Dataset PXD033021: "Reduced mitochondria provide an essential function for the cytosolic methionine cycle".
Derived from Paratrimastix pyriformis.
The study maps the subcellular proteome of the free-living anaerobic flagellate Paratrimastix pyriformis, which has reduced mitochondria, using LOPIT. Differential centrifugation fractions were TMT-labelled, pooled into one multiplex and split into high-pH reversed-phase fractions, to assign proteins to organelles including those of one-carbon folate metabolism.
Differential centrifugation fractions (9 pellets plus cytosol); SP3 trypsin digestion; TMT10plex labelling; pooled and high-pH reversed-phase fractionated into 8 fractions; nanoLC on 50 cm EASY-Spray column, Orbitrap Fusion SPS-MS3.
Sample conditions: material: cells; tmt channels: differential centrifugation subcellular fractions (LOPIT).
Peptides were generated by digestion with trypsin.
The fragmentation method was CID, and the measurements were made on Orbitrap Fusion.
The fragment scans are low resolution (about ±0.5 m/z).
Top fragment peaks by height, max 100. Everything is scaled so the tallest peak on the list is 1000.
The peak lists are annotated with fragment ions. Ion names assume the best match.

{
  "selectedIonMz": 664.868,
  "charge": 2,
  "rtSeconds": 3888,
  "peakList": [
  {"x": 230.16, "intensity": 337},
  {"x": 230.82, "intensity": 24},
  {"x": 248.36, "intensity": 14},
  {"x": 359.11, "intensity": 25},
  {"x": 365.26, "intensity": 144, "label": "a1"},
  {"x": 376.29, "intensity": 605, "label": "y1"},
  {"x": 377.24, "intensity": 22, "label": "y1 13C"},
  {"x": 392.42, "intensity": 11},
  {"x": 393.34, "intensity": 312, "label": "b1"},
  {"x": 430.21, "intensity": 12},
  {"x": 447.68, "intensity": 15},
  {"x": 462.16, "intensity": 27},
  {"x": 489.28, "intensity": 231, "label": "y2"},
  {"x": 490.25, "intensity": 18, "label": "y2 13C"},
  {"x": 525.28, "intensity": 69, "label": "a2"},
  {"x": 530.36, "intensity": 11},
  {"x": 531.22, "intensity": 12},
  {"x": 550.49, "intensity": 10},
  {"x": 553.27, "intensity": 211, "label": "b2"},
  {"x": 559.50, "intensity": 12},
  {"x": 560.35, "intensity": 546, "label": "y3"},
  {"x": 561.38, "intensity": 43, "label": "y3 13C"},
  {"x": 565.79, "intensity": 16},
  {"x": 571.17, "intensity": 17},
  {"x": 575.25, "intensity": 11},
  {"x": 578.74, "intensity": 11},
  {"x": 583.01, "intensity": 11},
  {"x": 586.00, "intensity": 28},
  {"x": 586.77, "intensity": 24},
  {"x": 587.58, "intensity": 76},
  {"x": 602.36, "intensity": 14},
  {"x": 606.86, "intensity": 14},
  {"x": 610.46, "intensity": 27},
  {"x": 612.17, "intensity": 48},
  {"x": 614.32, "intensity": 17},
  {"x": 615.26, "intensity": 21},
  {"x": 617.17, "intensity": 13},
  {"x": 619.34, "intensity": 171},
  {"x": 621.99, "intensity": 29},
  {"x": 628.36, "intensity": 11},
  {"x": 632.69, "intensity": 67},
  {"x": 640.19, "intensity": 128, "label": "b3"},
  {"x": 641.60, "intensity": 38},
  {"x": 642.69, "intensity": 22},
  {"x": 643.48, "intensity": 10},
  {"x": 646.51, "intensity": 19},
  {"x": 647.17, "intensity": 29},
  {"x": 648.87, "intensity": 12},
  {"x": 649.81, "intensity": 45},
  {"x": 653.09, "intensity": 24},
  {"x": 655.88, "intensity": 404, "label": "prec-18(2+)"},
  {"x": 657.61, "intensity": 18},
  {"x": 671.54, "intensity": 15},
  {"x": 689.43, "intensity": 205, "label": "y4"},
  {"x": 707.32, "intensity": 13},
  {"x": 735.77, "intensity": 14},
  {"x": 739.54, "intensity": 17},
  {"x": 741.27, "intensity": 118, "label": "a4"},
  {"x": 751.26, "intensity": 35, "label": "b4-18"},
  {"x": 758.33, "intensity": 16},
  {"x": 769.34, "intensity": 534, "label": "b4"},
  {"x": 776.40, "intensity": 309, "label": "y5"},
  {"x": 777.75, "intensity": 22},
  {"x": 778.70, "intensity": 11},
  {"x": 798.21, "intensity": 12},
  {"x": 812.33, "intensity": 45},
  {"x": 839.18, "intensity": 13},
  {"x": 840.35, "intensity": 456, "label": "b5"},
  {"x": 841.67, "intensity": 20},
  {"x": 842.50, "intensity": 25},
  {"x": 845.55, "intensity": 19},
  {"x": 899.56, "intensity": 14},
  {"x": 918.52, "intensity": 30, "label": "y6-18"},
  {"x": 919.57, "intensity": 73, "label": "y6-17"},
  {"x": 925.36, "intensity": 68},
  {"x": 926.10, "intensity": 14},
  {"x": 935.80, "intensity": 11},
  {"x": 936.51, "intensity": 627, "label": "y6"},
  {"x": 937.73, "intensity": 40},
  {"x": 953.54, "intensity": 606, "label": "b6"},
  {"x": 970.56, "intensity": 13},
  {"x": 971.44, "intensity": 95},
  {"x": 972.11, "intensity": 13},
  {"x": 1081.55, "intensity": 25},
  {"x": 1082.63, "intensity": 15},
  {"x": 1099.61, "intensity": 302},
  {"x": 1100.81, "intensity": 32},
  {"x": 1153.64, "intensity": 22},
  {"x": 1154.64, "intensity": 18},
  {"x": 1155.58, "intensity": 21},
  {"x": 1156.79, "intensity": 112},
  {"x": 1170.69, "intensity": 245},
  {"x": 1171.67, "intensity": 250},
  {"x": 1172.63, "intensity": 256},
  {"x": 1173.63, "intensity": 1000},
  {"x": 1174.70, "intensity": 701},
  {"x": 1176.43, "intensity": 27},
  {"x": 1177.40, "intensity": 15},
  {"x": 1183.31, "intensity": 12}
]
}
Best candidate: [TMT6plex]-YC[Carbamidomethyl]SEAIK[TMT6plex]
P(correct): 0.99
Formula: C53[13C]8H99N11[15N]2O17S
Share of listed intensity explained: 54%
Protein: WASH complex subunit 4 (PAPYR_618, A0ABQ8UUT7)
Observed mass: 1327.721 Da
Order not fixed by the main ion series: none